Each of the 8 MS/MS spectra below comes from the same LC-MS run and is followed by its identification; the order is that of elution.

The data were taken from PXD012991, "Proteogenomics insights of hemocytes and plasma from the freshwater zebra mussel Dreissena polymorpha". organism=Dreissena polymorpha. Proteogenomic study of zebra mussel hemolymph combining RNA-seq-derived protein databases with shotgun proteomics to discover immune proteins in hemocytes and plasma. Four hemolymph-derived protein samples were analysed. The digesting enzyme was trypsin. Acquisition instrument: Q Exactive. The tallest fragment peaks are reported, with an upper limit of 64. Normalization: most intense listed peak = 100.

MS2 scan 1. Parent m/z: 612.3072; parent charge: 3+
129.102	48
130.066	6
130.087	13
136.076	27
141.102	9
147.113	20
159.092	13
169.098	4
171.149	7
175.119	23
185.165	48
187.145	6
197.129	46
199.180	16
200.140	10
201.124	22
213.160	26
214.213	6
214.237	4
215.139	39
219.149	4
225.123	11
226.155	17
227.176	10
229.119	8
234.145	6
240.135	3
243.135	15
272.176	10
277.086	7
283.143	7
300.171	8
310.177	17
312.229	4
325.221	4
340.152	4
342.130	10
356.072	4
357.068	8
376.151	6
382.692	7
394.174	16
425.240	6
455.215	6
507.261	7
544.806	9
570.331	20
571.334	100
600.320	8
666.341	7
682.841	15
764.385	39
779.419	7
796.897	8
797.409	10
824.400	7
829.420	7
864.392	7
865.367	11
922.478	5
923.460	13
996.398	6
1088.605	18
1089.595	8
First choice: ELDIM(ox)EPKVPEDIYK
Probability correct: 90%
PTMs: oxidation on M5 | Molecular formula: C82H131N17O28S | Theoretical neutral mass: 1833.9070 Da | Share of listed intensity explained: 36% | Taxon: Dreissena polymorpha | Observed mass: 1833.900 Da
Annotated peaks:
129.102	48	y1-H2O
130.066	6	?
130.087	13	y1-NH3
136.076	27	imm Y
141.102	9	?
147.113	20	y1
159.092	13	?
169.098	4	?
171.149	7	?
175.119	23	?
185.165	48	?
187.145	6	?
197.129	46	?
199.180	16	?
200.140	10	?
201.124	22	?
213.160	26	?
214.213	6	?
214.237	4	?
215.139	39	a2
219.149	4	?
225.123	11	b2-H2O
226.155	17	?
227.176	10	?
229.119	8	?
234.145	6	?
240.135	3	?
243.135	15	b2
272.176	10	?
277.086	7	?
283.143	7	?
300.171	8	?
310.177	17	y2
312.229	4	?
325.221	4	int. PKV
340.152	4	b3-H2O
342.130	10	int. PED
356.072	4	?
357.068	8	?
376.151	6	int. DIM(ox)
382.692	7	y6++
394.174	16	?
425.240	6	?
455.215	6	int. PEDI
507.261	7	?
544.806	9	y9++
570.331	20	?
571.334	100	?
600.320	8	y10-H2O++
666.341	7	?
682.841	15	y11++
764.385	39	y6
779.419	7	?
796.897	8	y13++
797.409	10	?
824.400	7	?
829.420	7	?
864.392	7	?
865.367	11	?
922.478	5	?
923.460	13	?
996.398	6	?
1088.605	18	y9
1089.595	8	?

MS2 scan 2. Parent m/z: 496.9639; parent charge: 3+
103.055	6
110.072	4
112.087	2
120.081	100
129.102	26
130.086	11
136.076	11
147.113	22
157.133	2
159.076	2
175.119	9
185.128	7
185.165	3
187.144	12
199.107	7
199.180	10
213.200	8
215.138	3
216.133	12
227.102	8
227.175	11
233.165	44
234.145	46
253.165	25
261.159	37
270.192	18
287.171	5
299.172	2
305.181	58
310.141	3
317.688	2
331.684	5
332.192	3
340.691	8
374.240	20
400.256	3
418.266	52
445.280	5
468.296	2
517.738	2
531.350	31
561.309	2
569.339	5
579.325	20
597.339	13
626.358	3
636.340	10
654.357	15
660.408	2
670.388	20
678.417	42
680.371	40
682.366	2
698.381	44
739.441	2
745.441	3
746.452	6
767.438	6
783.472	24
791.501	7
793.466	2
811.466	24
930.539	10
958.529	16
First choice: LRPETTLFIIASK
Probability correct: 99%
PTMs: none | Molecular formula: C69H117N17O19 | Theoretical neutral mass: 1487.8712 Da | Share of listed intensity explained: 87% | Taxon: Dreissena polymorpha | Observed mass: 1487.870 Da
Annotated peaks:
103.055	6	?
110.072	4	?
112.087	2	imm R-NH3
120.081	100	imm F
129.102	26	y1-H2O
130.086	11	y1-NH3
136.076	11	?
147.113	22	y1
157.133	2	int. IA-CO
159.076	2	int. AS
175.119	9	b3-H2O++
185.128	7	int. IA
185.165	3	?
187.144	12	int. TL-CO
199.107	7	int. PE-CO
199.180	10	int. II-CO
213.200	8	?
215.138	3	int. TL
216.133	12	y2-H2O
227.102	8	int. PE
227.175	11	int. II
233.165	44	int. LF-CO
234.145	46	y2
253.165	25	b2-NH3
261.159	37	int. LF
270.192	18	b2
287.171	5	y3-H2O
299.172	2	b5++
305.181	58	y3
310.141	3	?
317.688	2	?
331.684	5	?
332.192	3	?
340.691	8	b6-H2O++
374.240	20	?
400.256	3	y4-H2O
418.266	52	y4
445.280	5	int. FIIA
468.296	2	?
517.738	2	?
531.350	31	y5
561.309	2	?
569.339	5	a5
579.325	20	b5-H2O
597.339	13	b5
626.358	3	?
636.340	10	?
654.357	15	?
660.408	2	y6-H2O
670.388	20	a6
678.417	42	y6
680.371	40	b6-H2O
682.366	2	?
698.381	44	b6
739.441	2	?
745.441	3	?
746.452	6	?
767.438	6	?
783.472	24	a7
791.501	7	y7
793.466	2	?
811.466	24	b7
930.539	10	a8
958.529	16	b8

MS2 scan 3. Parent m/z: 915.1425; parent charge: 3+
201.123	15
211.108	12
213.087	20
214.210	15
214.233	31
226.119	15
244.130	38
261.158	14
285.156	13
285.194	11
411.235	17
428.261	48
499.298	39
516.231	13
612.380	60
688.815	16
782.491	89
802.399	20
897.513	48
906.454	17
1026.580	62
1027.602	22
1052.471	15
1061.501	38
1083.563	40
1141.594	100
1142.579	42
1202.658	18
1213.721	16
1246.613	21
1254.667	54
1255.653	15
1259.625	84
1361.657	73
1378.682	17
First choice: ETVQGMRPAIYDKLDEDGIIAPGVR
Probability correct: 90%
PTMs: none | Molecular formula: C119H195N33O39S | Theoretical neutral mass: 2742.4011 Da | Share of listed intensity explained: 61% | Taxon: Dreissena polymorpha | Observed mass: 2742.406 Da
Annotated peaks:
201.123	15	int. TV
211.108	12	?
213.087	20	b2-H2O
214.210	15	?
214.233	31	?
226.119	15	int. APG
244.130	38	int. DK
261.158	14	?
285.156	13	int. VQG
285.194	11	?
411.235	17	y4-NH3
428.261	48	y4
499.298	39	y5
516.231	13	?
612.380	60	y6
688.815	16	?
782.491	89	y8
802.399	20	b7
897.513	48	y9
906.454	17	?
1026.580	62	?
1027.602	22	?
1052.471	15	?
1061.501	38	?
1083.563	40	b10
1141.594	100	y11
1142.579	42	?
1202.658	18	?
1213.721	16	?
1246.613	21	b11
1254.667	54	y12
1255.653	15	?
1259.625	84	?
1361.657	73	b12
1378.682	17	?

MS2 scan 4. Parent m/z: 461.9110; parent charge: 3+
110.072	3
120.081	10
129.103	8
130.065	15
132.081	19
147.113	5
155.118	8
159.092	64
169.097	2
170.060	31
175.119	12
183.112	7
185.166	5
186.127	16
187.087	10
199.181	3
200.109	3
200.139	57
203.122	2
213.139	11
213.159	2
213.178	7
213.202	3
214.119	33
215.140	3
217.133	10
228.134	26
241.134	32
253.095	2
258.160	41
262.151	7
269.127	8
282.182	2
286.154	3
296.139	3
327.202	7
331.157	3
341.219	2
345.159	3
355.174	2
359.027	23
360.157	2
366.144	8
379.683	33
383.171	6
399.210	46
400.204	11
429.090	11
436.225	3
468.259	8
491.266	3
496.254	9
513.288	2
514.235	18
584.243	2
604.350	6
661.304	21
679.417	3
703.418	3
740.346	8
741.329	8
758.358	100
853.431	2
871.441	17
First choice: WVNILPFDHSR
Probability correct: 99%
PTMs: none | Molecular formula: C65H94N18O16 | Theoretical neutral mass: 1382.7095 Da | Share of listed intensity explained: 65% | Observed mass: 1382.711 Da
Annotated peaks:
110.072	3	imm H
120.081	10	imm F
129.103	8	?
130.065	15	?
132.081	19	?
147.113	5	?
155.118	8	?
159.092	64	imm W
169.097	2	?
170.060	31	?
175.119	12	y1
183.112	7	?
185.166	5	?
186.127	16	?
187.087	10	?
199.181	3	?
200.109	3	y3++
200.139	57	int. NI-CO
203.122	2	?
213.139	11	?
213.159	2	?
213.178	7	?
213.202	3	?
214.119	33	int. VN
215.140	3	?
217.133	10	?
228.134	26	int. NI
241.134	32	?
253.095	2	int. DH
258.160	41	a2
262.151	7	y2
269.127	8	?
282.182	2	?
286.154	3	b2
296.139	3	?
327.202	7	int. VNI
331.157	3	y5++
341.219	2	int. NIL
345.159	3	?
355.174	2	?
359.027	23	?
360.157	2	int. PFD
366.144	8	?
379.683	33	y6++
383.171	6	b3-NH3
399.210	46	y3
400.204	11	?
429.090	11	?
436.225	3	y7++
468.259	8	?
491.266	3	?
496.254	9	b4-NH3
513.288	2	b4
514.235	18	y4
584.243	2	int. PFDHS
604.350	6	?
661.304	21	y5
679.417	3	?
703.418	3	?
740.346	8	y6-H2O
741.329	8	y6-NH3
758.358	100	y6
853.431	2	y7-H2O
871.441	17	y7

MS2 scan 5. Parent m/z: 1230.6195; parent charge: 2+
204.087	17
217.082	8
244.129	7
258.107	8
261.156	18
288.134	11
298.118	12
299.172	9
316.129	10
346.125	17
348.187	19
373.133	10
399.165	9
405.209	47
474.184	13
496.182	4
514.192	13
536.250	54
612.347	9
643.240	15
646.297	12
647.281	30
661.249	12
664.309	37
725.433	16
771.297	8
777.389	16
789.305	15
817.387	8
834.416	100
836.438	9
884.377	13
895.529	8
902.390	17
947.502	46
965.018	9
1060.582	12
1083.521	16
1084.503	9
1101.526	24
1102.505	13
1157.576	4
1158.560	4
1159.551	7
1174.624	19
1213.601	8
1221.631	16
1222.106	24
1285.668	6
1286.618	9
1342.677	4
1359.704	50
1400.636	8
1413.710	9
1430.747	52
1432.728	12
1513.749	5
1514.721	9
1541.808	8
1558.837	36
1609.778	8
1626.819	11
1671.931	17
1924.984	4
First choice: EWTDEQLKAGQNIIGLQMGSNK
Probability correct: 99%
PTMs: none | Molecular formula: C105H170N30O36S | Theoretical neutral mass: 2459.2115 Da | Share of listed intensity explained: 88% | Taxon: Dreissena polymorpha | Observed mass: 2459.224 Da
Annotated peaks:
204.087	17	?
217.082	8	int. TD
244.129	7	y2-NH3
258.107	8	int. EQ
261.156	18	y2
288.134	11	a2
298.118	12	b2-H2O
299.172	9	int. GLQ
316.129	10	b2
346.125	17	int. TDE
348.187	19	y3
373.133	10	int. DEQ
399.165	9	b3-H2O
405.209	47	y4
474.184	13	int. TDEQ
496.182	4	?
514.192	13	b4-H2O
536.250	54	y5
612.347	9	?
643.240	15	b5-H2O
646.297	12	y6-H2O
647.281	30	y6-NH3
661.249	12	b5
664.309	37	y6
725.433	16	?
771.297	8	b6-H2O
777.389	16	y7
789.305	15	b6
817.387	8	y8-NH3
834.416	100	y8
836.438	9	?
884.377	13	b7-H2O
895.529	8	?
902.390	17	b7
947.502	46	y9
965.018	9	y18++
1060.582	12	y10
1083.521	16	b9-H2O
1084.503	9	b9-NH3
1101.526	24	b9
1102.505	13	?
1157.576	4	b21++
1158.560	4	b10
1159.551	7	?
1174.624	19	y11
1213.601	8	?
1221.631	16	?
1222.106	24	parent-NH3++
1285.668	6	y12-NH3
1286.618	9	b11
1342.677	4	y13-NH3
1359.704	50	y13
1400.636	8	b12
1413.710	9	y14-NH3
1430.747	52	y14
1432.728	12	?
1513.749	5	b13
1514.721	9	?
1541.808	8	y15-NH3
1558.837	36	y15
1609.778	8	b14-NH3
1626.819	11	b14
1671.931	17	y16
1924.984	4	b17

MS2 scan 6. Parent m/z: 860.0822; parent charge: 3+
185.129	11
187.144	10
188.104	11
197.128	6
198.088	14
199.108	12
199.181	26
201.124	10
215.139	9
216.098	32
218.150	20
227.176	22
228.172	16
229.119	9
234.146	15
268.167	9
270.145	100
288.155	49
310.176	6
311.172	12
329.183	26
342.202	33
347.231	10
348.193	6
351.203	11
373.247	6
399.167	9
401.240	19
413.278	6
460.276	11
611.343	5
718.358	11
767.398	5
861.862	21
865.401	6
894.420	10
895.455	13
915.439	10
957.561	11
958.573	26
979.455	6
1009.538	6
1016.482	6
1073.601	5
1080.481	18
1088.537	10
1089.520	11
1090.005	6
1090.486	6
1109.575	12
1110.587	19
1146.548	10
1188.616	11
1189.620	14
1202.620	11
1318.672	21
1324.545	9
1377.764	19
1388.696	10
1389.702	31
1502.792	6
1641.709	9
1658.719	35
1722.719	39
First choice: SSIILDVKPWDDETNM(ox)EELEAK
Probability correct: 90%
PTMs: oxidation on M16 | Molecular formula: C111H176N26O42S | Theoretical neutral mass: 2577.2156 Da | Share of listed intensity explained: 46% | Observed mass: 2577.225 Da
Annotated peaks:
185.129	11	?
187.144	10	?
188.104	11	?
197.128	6	?
198.088	14	?
199.108	12	?
199.181	26	?
201.124	10	y2-NH3
215.139	9	?
216.098	32	?
218.150	20	y2
227.176	22	?
228.172	16	?
229.119	9	?
234.146	15	?
268.167	9	?
270.145	100	b3-H2O
288.155	49	b3
310.176	6	?
311.172	12	?
329.183	26	y3-H2O
342.202	33	int. ILD
347.231	10	?
348.193	6	?
351.203	11	?
373.247	6	a4
399.167	9	int. PWD
401.240	19	b4
413.278	6	?
460.276	11	y4
611.343	5	b6-H2O
718.358	11	y6
767.398	5	?
861.862	21	y14++
865.401	6	y7
894.420	10	?
895.455	13	?
915.439	10	y8-CH4SO
957.561	11	?
958.573	26	?
979.455	6	y8
1009.538	6	?
1016.482	6	?
1073.601	5	?
1080.481	18	y9
1088.537	10	?
1089.520	11	y18++
1090.005	6	?
1090.486	6	?
1109.575	12	?
1110.587	19	?
1146.548	10	?
1188.616	11	?
1189.620	14	?
1202.620	11	?
1318.672	21	?
1324.545	9	y11
1377.764	19	?
1388.696	10	?
1389.702	31	?
1502.792	6	?
1641.709	9	?
1658.719	35	y14-CH4SO
1722.719	39	y14

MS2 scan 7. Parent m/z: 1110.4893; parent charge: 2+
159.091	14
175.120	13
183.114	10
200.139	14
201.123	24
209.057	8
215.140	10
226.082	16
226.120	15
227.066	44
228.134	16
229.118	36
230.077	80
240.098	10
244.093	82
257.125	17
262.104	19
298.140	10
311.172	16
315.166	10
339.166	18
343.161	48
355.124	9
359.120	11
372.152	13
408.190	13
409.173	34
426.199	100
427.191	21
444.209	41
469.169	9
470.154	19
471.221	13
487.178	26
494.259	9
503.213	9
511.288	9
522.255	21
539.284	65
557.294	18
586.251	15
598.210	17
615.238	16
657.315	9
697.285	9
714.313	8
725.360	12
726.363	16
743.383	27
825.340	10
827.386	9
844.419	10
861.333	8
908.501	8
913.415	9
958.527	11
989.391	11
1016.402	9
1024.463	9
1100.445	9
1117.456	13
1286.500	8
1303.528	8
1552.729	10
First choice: DNLTLWTSDAQQDDQQVEN
Probability correct: 90%
PTMs: none | Molecular formula: C91H138N26O39 | Theoretical neutral mass: 2218.9614 Da | Share of listed intensity explained: 56% | Taxon: Dreissena polymorpha | Observed mass: 2218.964 Da
Annotated peaks:
159.091	14	imm W
175.120	13	?
183.114	10	?
200.139	14	int. NL-CO
201.123	24	int. VE-CO
209.057	8	?
215.140	10	int. LT
226.082	16	?
226.120	15	?
227.066	44	?
228.134	16	int. NL
229.118	36	int. VE
230.077	80	b2
240.098	10	?
244.093	82	y2-H2O
257.125	17	int. QQ
262.104	19	y2
298.140	10	?
311.172	16	?
315.166	10	a3
339.166	18	?
343.161	48	b3
355.124	9	?
359.120	11	int. QDD
372.152	13	int. QQD
408.190	13	?
409.173	34	?
426.199	100	b4-H2O
427.191	21	?
444.209	41	b4
469.169	9	?
470.154	19	?
471.221	13	y4-H2O
487.178	26	int. QQDD
494.259	9	?
503.213	9	?
511.288	9	?
522.255	21	?
539.284	65	b5-H2O
557.294	18	b5
586.251	15	?
598.210	17	?
615.238	16	?
657.315	9	?
697.285	9	?
714.313	8	y6-H2O
725.360	12	b6-H2O
726.363	16	?
743.383	27	?
825.340	10	?
827.386	9	b7-NH3
844.419	10	b7
861.333	8	?
908.501	8	?
913.415	9	?
958.527	11	?
989.391	11	?
1016.402	9	?
1024.463	9	?
1100.445	9	?
1117.456	13	?
1286.500	8	?
1303.528	8	?
1552.729	10	?

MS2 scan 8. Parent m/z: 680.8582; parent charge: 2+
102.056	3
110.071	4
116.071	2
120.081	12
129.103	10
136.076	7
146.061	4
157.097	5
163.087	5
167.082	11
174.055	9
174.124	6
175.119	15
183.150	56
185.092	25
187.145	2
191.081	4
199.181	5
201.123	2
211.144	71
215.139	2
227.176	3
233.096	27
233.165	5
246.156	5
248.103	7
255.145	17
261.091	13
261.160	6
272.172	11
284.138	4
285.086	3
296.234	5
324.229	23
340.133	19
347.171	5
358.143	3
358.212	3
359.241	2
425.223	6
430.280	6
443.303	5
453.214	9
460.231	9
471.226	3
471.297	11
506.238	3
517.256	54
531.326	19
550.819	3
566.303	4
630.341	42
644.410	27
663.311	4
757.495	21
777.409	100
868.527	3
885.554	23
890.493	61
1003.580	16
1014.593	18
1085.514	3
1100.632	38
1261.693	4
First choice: EMPLIFIGGMPR
Probability correct: 99%
PTMs: none | Molecular formula: C62H101N15O15S2 | Theoretical neutral mass: 1359.7043 Da | Share of listed intensity explained: 70% | Taxon: Dreissena polymorpha | Observed mass: 1359.702 Da
Annotated peaks:
102.056	3	a1
110.071	4	?
116.071	2	?
120.081	12	imm F
129.103	10	?
136.076	7	?
146.061	4	?
157.097	5	?
163.087	5	?
167.082	11	?
174.055	9	?
174.124	6	?
175.119	15	y1
183.150	56	int. PL-CO
185.092	25	?
187.145	2	?
191.081	4	?
199.181	5	int. LI-CO
201.123	2	?
211.144	71	int. PL
215.139	2	?
227.176	3	int. LI
233.096	27	a2
233.165	5	int. IF-CO
246.156	5	?
248.103	7	?
255.145	17	y2-NH3
261.091	13	b2
261.160	6	int. IF
272.172	11	y2
284.138	4	?
285.086	3	?
296.234	5	?
324.229	23	int. PLI
340.133	19	b3-H2O
347.171	5	?
358.143	3	b3
358.212	3	?
359.241	2	?
425.223	6	?
430.280	6	?
443.303	5	?
453.214	9	b4-H2O
460.231	9	y4
471.226	3	b4
471.297	11	int. PLIF
506.238	3	?
517.256	54	y5
531.326	19	?
550.819	3	y10++
566.303	4	b5-H2O
630.341	42	y6
644.410	27	?
663.311	4	?
757.495	21	?
777.409	100	y7
868.527	3	?
885.554	23	?
890.493	61	y8
1003.580	16	y9
1014.593	18	?
1085.514	3	?
1100.632	38	y10
1261.693	4	?